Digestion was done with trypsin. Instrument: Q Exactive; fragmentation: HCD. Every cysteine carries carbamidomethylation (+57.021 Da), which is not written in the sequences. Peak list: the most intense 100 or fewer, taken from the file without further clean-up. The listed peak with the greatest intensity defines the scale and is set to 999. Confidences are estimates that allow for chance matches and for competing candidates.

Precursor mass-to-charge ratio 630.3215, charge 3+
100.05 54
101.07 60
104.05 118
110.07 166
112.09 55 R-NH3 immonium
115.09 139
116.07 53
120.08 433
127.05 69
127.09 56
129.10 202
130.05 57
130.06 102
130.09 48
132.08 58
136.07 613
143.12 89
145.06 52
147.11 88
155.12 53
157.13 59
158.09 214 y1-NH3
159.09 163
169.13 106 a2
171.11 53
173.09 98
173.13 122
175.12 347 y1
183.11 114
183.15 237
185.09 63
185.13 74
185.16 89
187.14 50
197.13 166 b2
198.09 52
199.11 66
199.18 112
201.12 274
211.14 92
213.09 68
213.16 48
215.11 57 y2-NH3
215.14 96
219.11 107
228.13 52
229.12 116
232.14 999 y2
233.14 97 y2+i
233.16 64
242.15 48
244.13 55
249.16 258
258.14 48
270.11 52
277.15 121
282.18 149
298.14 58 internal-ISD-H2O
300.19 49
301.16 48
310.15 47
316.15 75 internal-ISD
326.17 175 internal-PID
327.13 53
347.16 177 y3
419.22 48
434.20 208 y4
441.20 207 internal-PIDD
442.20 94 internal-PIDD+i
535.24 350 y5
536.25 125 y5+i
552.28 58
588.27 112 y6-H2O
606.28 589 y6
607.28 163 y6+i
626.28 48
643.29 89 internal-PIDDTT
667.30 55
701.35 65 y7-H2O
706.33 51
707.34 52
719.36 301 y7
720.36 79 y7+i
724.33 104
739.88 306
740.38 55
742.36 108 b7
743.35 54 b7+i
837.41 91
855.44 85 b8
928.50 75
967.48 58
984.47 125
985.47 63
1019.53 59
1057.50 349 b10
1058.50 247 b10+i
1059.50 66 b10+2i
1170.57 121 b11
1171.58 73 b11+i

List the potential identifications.
* VPIDDTTISDIIATSN[+0.9840]GR - secure

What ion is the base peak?
m/z 232.14 is assigned as y2, that is, the last 2 residues (GR), charge 1+.

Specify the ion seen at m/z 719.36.
The peak at m/z 719.36 is y7: the last 7 residues (IATSNGR), charge 1+.

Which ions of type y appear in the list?
y1, y2, y3, y4, y5, y6 and y7.

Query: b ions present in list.
b2, b7, b8, b10 and b11.